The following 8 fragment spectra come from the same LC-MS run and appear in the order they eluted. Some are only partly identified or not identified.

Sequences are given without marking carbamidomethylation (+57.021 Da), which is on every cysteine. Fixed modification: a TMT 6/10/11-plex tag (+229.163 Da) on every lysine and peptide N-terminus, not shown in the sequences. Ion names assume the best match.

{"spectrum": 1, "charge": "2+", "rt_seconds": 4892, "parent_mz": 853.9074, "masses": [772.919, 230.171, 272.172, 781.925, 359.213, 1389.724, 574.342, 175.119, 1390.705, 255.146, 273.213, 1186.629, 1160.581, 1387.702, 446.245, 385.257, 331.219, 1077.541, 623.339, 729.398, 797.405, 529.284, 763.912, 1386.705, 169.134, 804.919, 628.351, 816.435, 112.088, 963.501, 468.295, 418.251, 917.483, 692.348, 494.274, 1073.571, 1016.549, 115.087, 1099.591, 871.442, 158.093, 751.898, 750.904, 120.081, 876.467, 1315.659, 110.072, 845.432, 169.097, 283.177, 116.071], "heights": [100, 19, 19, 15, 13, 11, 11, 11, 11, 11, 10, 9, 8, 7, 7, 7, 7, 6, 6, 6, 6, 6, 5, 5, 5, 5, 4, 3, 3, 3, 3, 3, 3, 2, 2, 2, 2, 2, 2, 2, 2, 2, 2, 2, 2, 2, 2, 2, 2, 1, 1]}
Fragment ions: 175.119 y1+ +R, 272.172 y2+ +P, 385.257 y3+ +L, 359.213 b1+ +E, 446.245 b2+ +S, 692.348 b4+ +M(ox)V, 158.093 y1-NH3+, 255.146 y2-NH3+, 468.295 y4-H3PO4+, 816.435 y7-H3PO4+, 917.483 y8-H3PO4+, 1016.549 y9-H3PO4+, 529.284 b3-CH4SO+, 628.351 b4-CH4SO+, 729.398 b5-CH4SO+, 876.467 b6-CH4SO+, 963.501 b7-CH4SO+, 1077.541 b8-CH4SO+, 331.219 a1+, 418.251 a2+, 804.919 precursor-H3PO4++, 112.088 immonium R-NH3, 120.081 immonium F, 230.171 cleaved tag
Shortlist:
1. ESM(ox)VTFSNT(ph)LPR (leaning, 70%)
2. ESM(ox)VTFS(ph)NTLPR (doubtful, 20%)
3. ESM(ox)VT(ph)FSNTLPR (doubtful, 5%)

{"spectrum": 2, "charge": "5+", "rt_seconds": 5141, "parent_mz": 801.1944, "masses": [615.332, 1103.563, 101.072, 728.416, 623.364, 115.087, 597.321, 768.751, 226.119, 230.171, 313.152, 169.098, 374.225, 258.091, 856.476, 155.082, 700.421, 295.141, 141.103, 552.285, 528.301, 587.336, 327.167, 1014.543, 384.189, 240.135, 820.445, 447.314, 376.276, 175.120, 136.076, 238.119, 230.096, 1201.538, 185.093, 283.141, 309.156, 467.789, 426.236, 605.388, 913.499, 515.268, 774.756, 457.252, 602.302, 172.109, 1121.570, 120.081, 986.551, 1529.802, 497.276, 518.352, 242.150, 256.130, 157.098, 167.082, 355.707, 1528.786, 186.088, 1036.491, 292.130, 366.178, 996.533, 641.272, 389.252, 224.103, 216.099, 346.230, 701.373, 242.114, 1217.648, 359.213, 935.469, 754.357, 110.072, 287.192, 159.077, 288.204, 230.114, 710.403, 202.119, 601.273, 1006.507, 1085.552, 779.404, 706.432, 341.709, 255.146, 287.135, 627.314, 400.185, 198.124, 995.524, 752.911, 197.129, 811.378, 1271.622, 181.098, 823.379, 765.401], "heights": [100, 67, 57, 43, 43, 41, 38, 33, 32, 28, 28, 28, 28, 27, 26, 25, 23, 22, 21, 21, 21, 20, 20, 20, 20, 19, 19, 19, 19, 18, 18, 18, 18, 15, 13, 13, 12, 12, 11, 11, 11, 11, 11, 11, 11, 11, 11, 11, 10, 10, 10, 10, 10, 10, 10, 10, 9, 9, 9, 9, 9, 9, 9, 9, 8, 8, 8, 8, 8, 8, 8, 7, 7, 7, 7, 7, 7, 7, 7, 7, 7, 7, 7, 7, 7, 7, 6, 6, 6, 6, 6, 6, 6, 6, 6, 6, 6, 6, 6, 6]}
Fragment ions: 175.120 y1+ +R, 288.204 y2+ +L, 389.252 y3+ +T, 623.364 y5+ +PH, 1201.538 y10+, 601.273 y10++, 287.192 b1+ +G, 374.225 b2+ +S, 528.301 b4+ +PG, 615.332 b5+ +S, 728.416 b6+ +I, 856.476 b7+ +Q, 913.499 b8+ +G, 1014.543 b9+ +T, 1271.622 b11+ +PC, 255.146 y4-NH3++, 820.445 y7-H3PO4+, 935.469 y8-H3PO4+, 1006.507 y9-H3PO4+, 1103.563 y10-H3PO4+, 552.285 y10-H3PO4++, 1528.786 y14-H3PO4+, 597.321 b5-H2O+, 710.403 b6-H2O+, 996.533 b9-H2O+, 346.230 a2+, 587.336 a5+, 700.421 a6+, 986.551 a9+, 224.103 int SPG-H2O, 230.114 int AAS, 238.119 int GTP-H2O, 240.135 int PAA, 242.114 int SPG, 256.130 int GTP, 283.141 int GPQ, 287.135 int QGT, 295.141 int PSQ-H2O, 313.152 int PSQ, 327.167 int PAAS, 384.189 int QGTP, 400.185 int SPSQ, 426.236 int PSQL, 497.276 int PGTQL, 641.272 int PCPGTQ, 101.072 immonium Q, 110.072 immonium H, 230.171 cleaved tag, 1529.802 y14-H3PO4+ iso1
Shortlist:
1. GSPGSIQGTPCPGTQLGPQPAASPSQLPADQS(ph)PHTLR (confident, 99%)

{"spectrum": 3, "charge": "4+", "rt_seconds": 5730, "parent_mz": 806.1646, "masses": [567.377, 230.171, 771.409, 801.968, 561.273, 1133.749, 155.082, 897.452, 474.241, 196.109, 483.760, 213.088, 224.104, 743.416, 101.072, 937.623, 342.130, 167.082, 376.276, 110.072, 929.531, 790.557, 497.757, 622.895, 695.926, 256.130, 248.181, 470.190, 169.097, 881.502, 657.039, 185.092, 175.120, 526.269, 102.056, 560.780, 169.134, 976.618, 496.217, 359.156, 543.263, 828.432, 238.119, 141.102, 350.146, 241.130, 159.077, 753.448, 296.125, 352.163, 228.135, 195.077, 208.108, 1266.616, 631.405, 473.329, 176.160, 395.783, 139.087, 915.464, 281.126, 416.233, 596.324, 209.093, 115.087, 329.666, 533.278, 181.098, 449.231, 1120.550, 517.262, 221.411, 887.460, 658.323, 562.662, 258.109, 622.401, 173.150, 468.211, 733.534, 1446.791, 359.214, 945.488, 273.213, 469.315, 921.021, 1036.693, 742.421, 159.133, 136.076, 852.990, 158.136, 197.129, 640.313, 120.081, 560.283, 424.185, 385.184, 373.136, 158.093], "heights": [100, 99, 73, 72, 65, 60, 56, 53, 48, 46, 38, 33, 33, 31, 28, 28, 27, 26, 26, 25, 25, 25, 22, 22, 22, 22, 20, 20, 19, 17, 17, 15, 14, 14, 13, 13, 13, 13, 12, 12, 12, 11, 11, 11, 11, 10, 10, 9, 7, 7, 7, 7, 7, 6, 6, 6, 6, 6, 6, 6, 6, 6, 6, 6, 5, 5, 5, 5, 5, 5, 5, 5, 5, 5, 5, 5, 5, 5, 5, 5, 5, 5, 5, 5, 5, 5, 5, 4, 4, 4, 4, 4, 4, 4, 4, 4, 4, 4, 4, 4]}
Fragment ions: 376.276 y1+ +K, 733.534 y2+ +K, 790.557 y3+ +G, 395.783 y3++, 937.623 y4+ +F, 469.315 y4++, 1036.693 y5+ +V, 1133.749 y6+ +P, 567.377 y6++, 631.405 y7++ +Q, 695.926 y8++ +E, 753.448 y9++ +D, 801.968 y10++ +P, 929.531 y13++ +PGT, 359.214 b1+ +E, 474.241 b2+ +D, 561.273 b3+ +S, 658.323 b4+ +P, 771.409 b5+ +L, 828.432 b6+ +G, 622.895 y7-NH3++, 921.021 y13-NH3++, 543.263 b3-H2O+, 640.313 b4-H2O+, 897.452 b7-H3PO4+, 1266.616 b11-H3PO4+, 533.278 a3+, 743.416 a5+, 155.082 int PG, 159.077 int GT, 167.082 int SP-H2O, 169.134 int PV-CO, 185.092 int SP, 197.129 int PV, 213.088 int PD, 238.119 int PGT-H2O, 256.130 int PGT, 258.109 int EQ, 342.130 int PDE, 373.136 int DEQ, 468.211 int PGTPD, 470.190 int PDEQ, 101.072 immonium Q, 102.056 immonium E, 120.081 immonium F, 230.171 cleaved tag
Shortlist:
1. EDSPLGS(ph)PGSQPGTPDEQPVFGKK (fairly confident, 95%)

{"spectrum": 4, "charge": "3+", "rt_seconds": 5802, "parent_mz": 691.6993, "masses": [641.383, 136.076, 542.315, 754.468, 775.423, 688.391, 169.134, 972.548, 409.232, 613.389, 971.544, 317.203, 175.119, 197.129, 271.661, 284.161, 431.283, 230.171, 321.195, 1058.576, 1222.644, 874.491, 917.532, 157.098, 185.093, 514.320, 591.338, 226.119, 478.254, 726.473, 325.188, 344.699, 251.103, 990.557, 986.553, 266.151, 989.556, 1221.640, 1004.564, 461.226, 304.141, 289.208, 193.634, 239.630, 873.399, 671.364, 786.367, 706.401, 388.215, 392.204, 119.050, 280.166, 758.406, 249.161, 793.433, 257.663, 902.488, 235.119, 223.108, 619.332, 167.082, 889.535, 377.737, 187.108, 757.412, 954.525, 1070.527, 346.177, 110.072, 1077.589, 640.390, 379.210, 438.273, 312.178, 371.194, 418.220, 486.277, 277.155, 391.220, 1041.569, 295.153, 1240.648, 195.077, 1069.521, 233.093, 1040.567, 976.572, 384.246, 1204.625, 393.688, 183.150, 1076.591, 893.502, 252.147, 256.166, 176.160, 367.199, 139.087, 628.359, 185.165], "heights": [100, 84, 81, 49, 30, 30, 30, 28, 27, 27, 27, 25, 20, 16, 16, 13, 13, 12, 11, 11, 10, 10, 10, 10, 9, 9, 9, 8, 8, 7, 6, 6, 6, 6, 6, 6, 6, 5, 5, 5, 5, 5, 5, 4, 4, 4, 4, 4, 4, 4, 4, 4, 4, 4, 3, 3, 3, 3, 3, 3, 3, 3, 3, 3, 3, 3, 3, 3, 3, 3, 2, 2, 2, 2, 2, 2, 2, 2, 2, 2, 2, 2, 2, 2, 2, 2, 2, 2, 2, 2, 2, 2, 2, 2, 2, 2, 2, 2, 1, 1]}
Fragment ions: 175.119 y1+ +R, 312.178 y2+ +H, 409.232 y3+ +P, 786.367 y6+ +PLS(ph), 393.688 y6++, 873.399 y7+ +S, 1069.521 y9+ +PV, 317.203 b1+ +S, 542.315 b3+ +PQ, 641.383 b4+ +V, 754.468 b5+ +L, 917.532 b6+ +Y, 1004.564 b7+ +S, 295.153 y2-NH3+, 391.220 y3-H2O+, 392.204 y3-NH3+, 478.254 y4-H3PO4+, 239.630 y4-H3PO4++, 591.338 y5-H3PO4+, 688.391 y6-H3PO4+, 344.699 y6-H3PO4++, 775.423 y7-H3PO4+, 388.215 y7-H3PO4++, 874.491 y8-H3PO4+, 971.544 y9-H3PO4+, 486.277 y9-H3PO4++, 1058.576 y10-H3PO4+, 1221.640 y11-H3PO4+, 986.553 b7-H2O+, 289.208 a1+, 514.320 a3+, 613.389 a4+, 726.473 a5+, 889.535 a6+, 976.572 a7+, 157.098 int SP-CO, 167.082 int SP-H2O, 169.134 int PV-CO, 185.093 int SP, 187.108 int VS, 197.129 int PV, 223.108 int YS-CO, 226.119 int PQ, 233.093 int YS-H2O, 235.119 int PH, 249.161 int LY-CO, 251.103 int YS, 266.151 int SPV-H2O, 277.155 int LY, 284.161 int SPV, 325.188 int PQV, 371.194 int SPVS, 438.273 int PQVL, 110.072 immonium H, 136.076 immonium Y, 230.171 cleaved tag, 972.548 y9-H3PO4+ iso1
Shortlist:
1. SPQVLYSPVSPLS(ph)PHR (confident, 99%)

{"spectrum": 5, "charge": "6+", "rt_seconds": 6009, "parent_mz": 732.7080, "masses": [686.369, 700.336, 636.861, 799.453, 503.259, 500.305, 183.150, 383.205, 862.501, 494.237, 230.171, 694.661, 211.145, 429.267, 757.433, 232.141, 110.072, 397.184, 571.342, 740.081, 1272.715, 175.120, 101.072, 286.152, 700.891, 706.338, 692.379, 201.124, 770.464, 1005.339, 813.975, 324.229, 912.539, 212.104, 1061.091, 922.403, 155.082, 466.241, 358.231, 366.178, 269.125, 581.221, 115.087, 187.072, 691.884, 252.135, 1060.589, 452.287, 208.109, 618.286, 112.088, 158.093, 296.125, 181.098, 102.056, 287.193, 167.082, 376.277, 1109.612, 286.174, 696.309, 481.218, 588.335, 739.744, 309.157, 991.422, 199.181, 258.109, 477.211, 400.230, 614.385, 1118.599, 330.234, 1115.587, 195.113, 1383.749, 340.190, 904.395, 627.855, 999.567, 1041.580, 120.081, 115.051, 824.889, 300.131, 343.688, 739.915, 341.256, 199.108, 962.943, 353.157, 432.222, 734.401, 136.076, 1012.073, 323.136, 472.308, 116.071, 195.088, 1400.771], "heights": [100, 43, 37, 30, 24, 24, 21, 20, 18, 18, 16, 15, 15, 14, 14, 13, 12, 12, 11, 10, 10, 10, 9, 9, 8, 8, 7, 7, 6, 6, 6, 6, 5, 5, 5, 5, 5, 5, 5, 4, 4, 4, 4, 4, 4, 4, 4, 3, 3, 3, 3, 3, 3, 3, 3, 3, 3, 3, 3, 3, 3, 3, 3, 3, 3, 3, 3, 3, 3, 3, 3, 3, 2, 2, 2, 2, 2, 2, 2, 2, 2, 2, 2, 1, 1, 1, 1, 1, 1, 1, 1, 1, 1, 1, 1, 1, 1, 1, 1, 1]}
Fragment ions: 175.120 y1+ +R, 232.141 y2+ +G, 181.098 y3++ +E, 432.222 y4+ +A, 503.259 y5+ +A, 252.135 y5++, 618.286 y6+ +D, 588.335 y9++ +TKV, 1272.715 y10+ +P, 636.861 y10++, 1400.771 y11+ +Q, 700.891 y11++, 757.433 y12++ +L, 813.975 y13++ +L, 862.501 y14++ +P, 1012.073 y18++, 1060.589 y19++ +P, 739.744 y20+++ +P, 287.193 b1+ +G, 358.231 b2+ +A, 429.267 b3+ +A, 500.305 b4+ +A, 571.342 b5+ +A, 686.369 b6+ +D, 799.453 b7+ +L, 912.539 b8+ +L, 999.567 b9+ +S, 158.093 y1-NH3+, 627.855 y10-H2O++, 1383.749 y11-NH3+, 691.884 y11-H2O++, 692.379 y11-NH3++, 330.234 a2+, 472.308 a4+, 115.051 int GG, 155.082 int PG, 183.150 int PL-CO, 187.072 int AD, 195.088 int HG, 195.113 int PP, 199.108 int PT, 201.124 int LS, 211.145 int PL, 212.104 int PGG, 258.109 int AAD, 269.125 int PGGG, 300.131 int GGGQ, 309.157 int PPGG, 324.229 int PLL, 353.157 int SQH, 366.178 int PPGGG, 397.184 int PGGGQ, 452.287 int QPLL, 494.237 int PPGGGQ, 770.464 int PTKVD, 101.072 immonium Q, 102.056 immonium E, 110.072 immonium H, 112.088 immonium R-NH3, 230.171 cleaved tag, 1061.091 y19++ iso1
Shortlist:
1. GAAAADLLSSS(ph)PESQHGGTQPPGGGQPLLQPTKVDAAEGR (tentative, 60%)
2. GAAAADLLSS(ph)SPESQHGGTQPPGGGQPLLQPTKVDAAEGR (doubtful, 15%)
3. GAAAADLLSSSPES(ph)QHGGTQPPGGGQPLLQPTKVDAAEGR (doubtful, 10%)
4. GAAAADLLSSSPESQHGGT(ph)QPPGGGQPLLQPTKVDAAEGR (doubtful, 10%)

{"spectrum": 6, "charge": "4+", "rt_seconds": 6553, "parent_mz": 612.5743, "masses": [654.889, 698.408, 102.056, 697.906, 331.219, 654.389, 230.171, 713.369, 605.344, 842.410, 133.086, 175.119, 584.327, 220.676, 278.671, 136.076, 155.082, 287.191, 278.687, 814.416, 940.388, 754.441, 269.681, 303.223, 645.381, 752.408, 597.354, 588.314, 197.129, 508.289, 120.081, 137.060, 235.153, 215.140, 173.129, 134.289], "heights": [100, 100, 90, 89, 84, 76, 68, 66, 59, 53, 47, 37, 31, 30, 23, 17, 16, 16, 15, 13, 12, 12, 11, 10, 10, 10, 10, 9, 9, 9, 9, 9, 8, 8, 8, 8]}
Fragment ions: 175.119 y1+ +R, 508.289 y4+ +GLY, 605.344 y5+ +P, 752.408 y6+ +F, 654.389 y9++ +PTK, 697.906 y10++ +S, 754.441 y11++ +I, 331.219 b1+ +T, 940.388 b6+, 588.314 y5-NH3+, 597.354 y8-NH3++, 645.381 y9-H2O++, 584.327 b4-H3PO4+, 713.369 b5-H3PO4+, 842.410 b6-H3PO4+, 303.223 a1+, 155.082 int PG, 102.056 immonium E, 120.081 immonium F, 136.076 immonium Y, 230.171 cleaved tag, 654.889 y9++ iso1, 698.408 y10++ iso1
Shortlist:
1. TPSS(ph)EEISPTKFPGLYR (tentative, 55%)
2. TPS(ph)SEEISPTKFPGLYR (tentative, 40%)

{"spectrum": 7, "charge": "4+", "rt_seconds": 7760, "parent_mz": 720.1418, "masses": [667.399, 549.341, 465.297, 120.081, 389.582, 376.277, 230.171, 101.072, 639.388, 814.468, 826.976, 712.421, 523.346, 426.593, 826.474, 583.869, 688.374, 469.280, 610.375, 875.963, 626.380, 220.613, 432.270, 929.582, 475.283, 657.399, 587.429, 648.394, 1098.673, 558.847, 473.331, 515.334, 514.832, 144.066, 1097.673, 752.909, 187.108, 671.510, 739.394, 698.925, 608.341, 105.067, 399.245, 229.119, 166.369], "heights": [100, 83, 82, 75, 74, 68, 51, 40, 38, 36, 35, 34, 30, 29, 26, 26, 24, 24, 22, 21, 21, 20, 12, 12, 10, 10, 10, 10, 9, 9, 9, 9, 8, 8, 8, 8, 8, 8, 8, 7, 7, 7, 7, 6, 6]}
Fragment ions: 376.277 y1+ +K, 523.346 y2+ +F, 610.375 y3+ +S, 667.399 y4+ +G, 814.468 y5+ +F, 587.429 b1+ +K, 929.582 b5+, 465.297 b5++, 514.832 b6++ +V, 1097.673 b7-H3PO4+, 549.341 b7-H3PO4++, 648.394 b9-H3PO4++, 688.374 b9-H2O++, 712.421 b10-H3PO4++, 826.474 b12-H3PO4++, 187.108 int VS, 229.119 int ID, 101.072 immonium Q, 120.081 immonium F, 230.171 cleaved tag, 515.334 b6++ iso1, 826.976 b12-H3PO4++ iso1, 1098.673 b7-H3PO4+ iso1
Shortlist:
1. KLGGDVS(ph)PTQIDVSQFGSFK (confident, 99%)

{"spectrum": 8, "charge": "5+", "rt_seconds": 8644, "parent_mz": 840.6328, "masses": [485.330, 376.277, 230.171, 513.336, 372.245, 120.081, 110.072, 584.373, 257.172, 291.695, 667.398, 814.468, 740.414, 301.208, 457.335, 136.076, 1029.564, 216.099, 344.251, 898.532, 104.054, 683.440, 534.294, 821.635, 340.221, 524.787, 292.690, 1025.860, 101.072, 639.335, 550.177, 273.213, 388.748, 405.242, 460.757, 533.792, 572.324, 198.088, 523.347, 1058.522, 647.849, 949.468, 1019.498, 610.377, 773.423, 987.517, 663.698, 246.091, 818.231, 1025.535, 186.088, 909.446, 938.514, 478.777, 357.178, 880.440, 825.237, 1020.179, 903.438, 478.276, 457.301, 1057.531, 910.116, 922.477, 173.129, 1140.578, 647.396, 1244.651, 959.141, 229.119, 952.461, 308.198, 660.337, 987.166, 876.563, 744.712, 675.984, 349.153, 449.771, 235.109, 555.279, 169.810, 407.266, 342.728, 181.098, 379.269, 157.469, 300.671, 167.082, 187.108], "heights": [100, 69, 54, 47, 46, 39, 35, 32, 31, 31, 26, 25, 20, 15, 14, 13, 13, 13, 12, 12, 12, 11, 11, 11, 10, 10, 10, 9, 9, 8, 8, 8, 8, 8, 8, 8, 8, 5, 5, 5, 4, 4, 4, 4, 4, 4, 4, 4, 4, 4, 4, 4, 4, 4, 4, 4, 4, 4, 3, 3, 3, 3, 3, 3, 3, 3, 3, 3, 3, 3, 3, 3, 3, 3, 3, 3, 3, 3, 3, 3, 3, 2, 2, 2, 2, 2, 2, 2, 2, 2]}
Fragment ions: 376.277 y1+ +K, 513.336 y2+ +H, 257.172 y2++, 584.373 y3+ +A, 292.690 y3++, 683.440 y4+ +V, 898.532 y7+ +GGT, 449.771 y7++, 301.208 b1+ +A, 372.245 b2+ +A, 485.330 b3+ +I, 1057.531 b27+++, 273.213 a1+, 344.251 a2+, 457.335 a3+, 186.088 int AN, 198.088 int GGT-H2O, 216.099 int GGT, 235.109 int SF, 246.091 int NM, 308.198 int IPP, 349.153 int NSF, 104.054 immonium M, 110.072 immonium H, 120.081 immonium F, 136.076 immonium Y, 230.171 cleaved tag
Shortlist:
1. AAIPPPVYEEPDRPRS(ph)PTGPSNSFLANMGGTVAHK (tentative, 45%)
2. AAIPPPVY(ph)EEPDRPRSPTGPSNSFLANMGGTVAHK (doubtful, 15%)
3. AAIPPPVYEEPDRPRSPTGPSNS(ph)FLANMGGTVAHK (doubtful, 10%)
4. AAIPPPVYEEPDRPRSPTGPS(ph)NSFLANMGGTVAHK (doubtful, 10%)

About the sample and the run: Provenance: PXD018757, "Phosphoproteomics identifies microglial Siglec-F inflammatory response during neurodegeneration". This one is from Mus musculus. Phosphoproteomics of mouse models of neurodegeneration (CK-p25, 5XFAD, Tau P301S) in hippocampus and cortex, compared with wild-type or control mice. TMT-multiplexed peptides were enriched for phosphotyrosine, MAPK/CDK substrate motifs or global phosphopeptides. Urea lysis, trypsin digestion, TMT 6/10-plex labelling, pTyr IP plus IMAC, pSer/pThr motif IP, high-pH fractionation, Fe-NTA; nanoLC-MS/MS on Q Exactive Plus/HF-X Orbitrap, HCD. Conditions of this sample: method: TMT labelled, phosphopeptide enrichment, LC-MS/MS. Proteins were proteolysed with trypsin. Acquired with HCD fragmentation.